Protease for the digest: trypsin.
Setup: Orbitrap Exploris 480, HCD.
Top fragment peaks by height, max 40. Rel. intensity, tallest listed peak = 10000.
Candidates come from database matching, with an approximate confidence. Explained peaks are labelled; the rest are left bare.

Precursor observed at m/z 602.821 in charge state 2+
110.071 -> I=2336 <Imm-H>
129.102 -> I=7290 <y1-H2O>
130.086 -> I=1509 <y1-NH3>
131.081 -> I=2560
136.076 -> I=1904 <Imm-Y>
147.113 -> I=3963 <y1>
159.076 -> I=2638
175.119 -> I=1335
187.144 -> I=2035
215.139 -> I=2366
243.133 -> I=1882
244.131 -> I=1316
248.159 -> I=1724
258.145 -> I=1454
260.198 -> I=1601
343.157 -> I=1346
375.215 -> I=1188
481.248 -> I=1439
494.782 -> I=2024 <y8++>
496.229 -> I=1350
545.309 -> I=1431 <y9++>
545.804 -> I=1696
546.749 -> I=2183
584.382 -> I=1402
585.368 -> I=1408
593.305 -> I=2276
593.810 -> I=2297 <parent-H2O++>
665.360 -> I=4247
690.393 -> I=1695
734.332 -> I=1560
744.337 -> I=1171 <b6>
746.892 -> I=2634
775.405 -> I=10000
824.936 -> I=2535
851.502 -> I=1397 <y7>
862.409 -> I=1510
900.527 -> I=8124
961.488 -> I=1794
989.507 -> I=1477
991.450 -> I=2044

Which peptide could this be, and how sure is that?
DTHYNLVSKK, confident